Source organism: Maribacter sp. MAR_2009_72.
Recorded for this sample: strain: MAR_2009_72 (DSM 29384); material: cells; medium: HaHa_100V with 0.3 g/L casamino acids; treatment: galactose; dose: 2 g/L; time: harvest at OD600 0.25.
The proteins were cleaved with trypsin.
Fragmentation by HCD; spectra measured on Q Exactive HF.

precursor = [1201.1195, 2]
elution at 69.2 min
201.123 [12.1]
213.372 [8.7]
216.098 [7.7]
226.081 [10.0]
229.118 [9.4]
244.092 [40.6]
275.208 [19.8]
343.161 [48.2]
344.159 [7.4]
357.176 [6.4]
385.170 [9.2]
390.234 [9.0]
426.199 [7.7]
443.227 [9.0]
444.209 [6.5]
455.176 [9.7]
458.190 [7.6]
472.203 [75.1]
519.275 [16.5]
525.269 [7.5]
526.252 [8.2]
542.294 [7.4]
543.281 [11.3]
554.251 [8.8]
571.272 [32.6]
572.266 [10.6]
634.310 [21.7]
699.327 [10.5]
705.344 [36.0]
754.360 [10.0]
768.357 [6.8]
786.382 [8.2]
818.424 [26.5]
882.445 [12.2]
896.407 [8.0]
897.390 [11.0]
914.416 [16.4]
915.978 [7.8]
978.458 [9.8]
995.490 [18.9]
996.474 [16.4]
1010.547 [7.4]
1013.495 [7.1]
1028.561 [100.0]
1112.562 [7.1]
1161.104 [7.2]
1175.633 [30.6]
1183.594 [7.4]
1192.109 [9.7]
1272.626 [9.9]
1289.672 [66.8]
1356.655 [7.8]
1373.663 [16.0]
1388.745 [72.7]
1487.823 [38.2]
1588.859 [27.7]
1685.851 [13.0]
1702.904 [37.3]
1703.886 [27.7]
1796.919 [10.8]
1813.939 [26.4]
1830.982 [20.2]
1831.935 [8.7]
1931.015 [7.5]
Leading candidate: DINEVQNTVVNFPIIADEDKK - firm, 99%
PTMs: none
Calculated monoisotopic mass: 2400.2173 Da
Precursor error: +3.0 ppm
Intensity explained: 84%
Precursor neutral mass: 2400.224 Da
Residues whose order the peaks leave open: D1-I2, P13-I14
Assigned peaks:
275.208	y2+
390.234	y3+
519.275	y4+
634.310	y5+
705.344	y6+
818.424	y7+
1028.561	y9+
1175.633	y10+
1289.672	y11+
1388.745	y12+
1487.823	y13+
1588.859	y14+
1702.904	y15+
1830.982	y16+
915.978	y16++
229.118	b2+
343.161	b3+
472.203	b4+
571.272	b5+
699.327	b6+
914.416	b8+
1013.495	b9+
1112.562	b10+
1373.663	b12+
1010.547	y9-H2O+
1685.851	y15-NH3+
1813.939	y16-NH3+
455.176	b4-NH3+
554.251	b5-NH3+
896.407	b8-H2O+
897.390	b8-NH3+
995.490	b9-H2O+
996.474	b9-NH3+
1356.655	b12-NH3+
201.123	a2+
444.209	a4+
543.281	a5+
1192.109	p-H2O++
216.098	int NT
226.081	int NE-H2O
244.092	int NE
344.159	int QNT
357.176	int INE
443.227	int VQNT